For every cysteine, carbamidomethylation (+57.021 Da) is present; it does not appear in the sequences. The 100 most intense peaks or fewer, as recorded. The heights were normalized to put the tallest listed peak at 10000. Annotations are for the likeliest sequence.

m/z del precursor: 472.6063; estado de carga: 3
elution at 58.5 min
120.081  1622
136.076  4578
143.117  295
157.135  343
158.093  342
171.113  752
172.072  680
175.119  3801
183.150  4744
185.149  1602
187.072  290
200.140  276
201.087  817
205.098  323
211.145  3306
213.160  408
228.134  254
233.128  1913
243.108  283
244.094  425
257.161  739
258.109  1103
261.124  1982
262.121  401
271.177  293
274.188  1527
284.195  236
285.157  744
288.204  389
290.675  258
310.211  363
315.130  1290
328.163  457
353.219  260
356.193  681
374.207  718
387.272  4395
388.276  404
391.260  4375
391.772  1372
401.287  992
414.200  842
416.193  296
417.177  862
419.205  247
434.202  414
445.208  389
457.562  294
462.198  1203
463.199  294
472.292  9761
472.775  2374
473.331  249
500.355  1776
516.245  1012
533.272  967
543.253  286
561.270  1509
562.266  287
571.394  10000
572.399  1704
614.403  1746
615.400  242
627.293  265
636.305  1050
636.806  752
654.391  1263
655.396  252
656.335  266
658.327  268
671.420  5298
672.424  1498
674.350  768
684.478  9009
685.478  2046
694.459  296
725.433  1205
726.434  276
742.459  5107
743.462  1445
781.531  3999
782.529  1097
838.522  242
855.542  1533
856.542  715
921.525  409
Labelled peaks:
  120.081 imm F
  158.093 y1-NH3
  175.119 y1
  205.098 b2
  243.108 internal-AGN
  244.094 internal-GGE
  257.161 y2-NH3
  258.109 internal-GEA
  262.121 b3
  274.188 y2
  284.195 internal-AVL
  285.157 internal-GNI
  315.130 internal-GGEA
  356.193 internal-LAGN
  387.272 y3
  388.276 y3 isotope
  434.202 a5
  462.198 b5
  463.199 b5 isotope
  500.355 y4
  533.272 a6
  543.253 b6-H2O
  561.270 b6
  614.403 y5
  615.400 y5 isotope
  654.391 y6-NH3
  655.396 y6-NH3 isotope
  656.335 b7-H2O
  671.420 y6
  672.424 y6 isotope
  674.350 b7
  725.433 y7-NH3
  726.434 y7-NH3 isotope
  742.459 y7
  743.462 y7 isotope
  838.522 y8-NH3
  855.542 y8
  856.542 y8 isotope
Peptide: FGGEAVLAGNIIVR (high, 99%)
Modifications: none | Monoisotopic mass: 1414.7932 Da | Mass error: +2.7 ppm | Share of listed intensity explained: 37% | Bonds covered: 11 of 13 | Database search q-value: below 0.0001 | Protein: Large ribosomal subunit protein bL27 (rpmA, Q8VW58) | Protein positions: 26-39 | Neutral mass: 1414.797 Da
Probably mixed in: YPLVAILR, 2+, precursor 472.80. Ions: b2 261.124, y2 288.204, b3 374.207, y3 401.287, y5 571.394, y6 684.478, y7 781.531

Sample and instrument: This one is from Brucella abortus. Brucella abortus was exposed for 3 h to seven single stresses (serum, nutrient starvation, acid/heat/salt/osmotic, peroxide/nitric oxide, oxygen deficiency, iron limitation, polymyxin B) and a combined multi-stress, then compared with a control grown in tryptic soy broth. Label-free proteomics quantified the proteome changes, with two biological and two technical replicates per condition. Experimental condition: strain: 104-M; material: cells. Enzyme used for proteolysis: trypsin. Run on Q Exactive.